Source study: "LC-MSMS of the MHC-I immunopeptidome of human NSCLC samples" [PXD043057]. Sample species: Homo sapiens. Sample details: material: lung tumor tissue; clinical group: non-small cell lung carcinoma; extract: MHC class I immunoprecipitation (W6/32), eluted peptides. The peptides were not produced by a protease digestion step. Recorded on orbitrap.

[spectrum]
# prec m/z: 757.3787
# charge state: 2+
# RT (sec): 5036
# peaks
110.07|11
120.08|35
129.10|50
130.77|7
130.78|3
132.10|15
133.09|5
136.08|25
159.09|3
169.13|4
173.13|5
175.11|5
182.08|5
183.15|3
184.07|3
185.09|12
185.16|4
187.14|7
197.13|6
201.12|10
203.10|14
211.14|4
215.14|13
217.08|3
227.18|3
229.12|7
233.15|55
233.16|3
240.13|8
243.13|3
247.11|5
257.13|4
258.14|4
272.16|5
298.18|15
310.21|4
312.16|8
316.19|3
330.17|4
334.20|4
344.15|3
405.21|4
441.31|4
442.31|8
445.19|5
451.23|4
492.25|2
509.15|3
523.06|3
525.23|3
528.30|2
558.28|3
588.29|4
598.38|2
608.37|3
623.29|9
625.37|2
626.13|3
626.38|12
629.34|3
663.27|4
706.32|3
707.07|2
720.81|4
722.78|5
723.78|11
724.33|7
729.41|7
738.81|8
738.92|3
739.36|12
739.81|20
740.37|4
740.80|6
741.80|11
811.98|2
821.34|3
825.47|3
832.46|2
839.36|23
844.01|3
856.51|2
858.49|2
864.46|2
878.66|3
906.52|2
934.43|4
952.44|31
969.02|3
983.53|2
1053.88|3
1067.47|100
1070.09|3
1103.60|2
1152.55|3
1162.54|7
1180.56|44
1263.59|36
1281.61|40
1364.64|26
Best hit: KEFSMTDIDLTTL [99%]
Chemical formula: C66H108N14O24S
Theoretical neutral mass: 1512.7382 Da
Mass error: +3.1 ppm
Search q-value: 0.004
Measured neutral mass: 1512.743 Da
What each peak is:
ion	m/z
y1	132.10
y2	233.15
y3	334.20
b2	258.14
b3	405.21
b4	492.25
b5	623.29
b6	724.33
b7	839.36
b8	952.44
b9	1067.47
b10	1180.56
b11	1281.61
y2-18	215.14
y3-18	316.19
b2-18	240.13
b6-18	706.32
b8-18	934.43
b9-18^2+	525.23
b10-18	1162.54
b11-18	1263.59
b12-18	1364.64
internal TT-28	175.11
internal TT-18	185.09
internal DI-28	201.12
internal TT	203.10
internal TD	217.08
internal DI	229.12
internal TDI-18	312.16
internal TDI	330.17
internal DID	344.15
internal TDID	445.19
Imm-F	120.08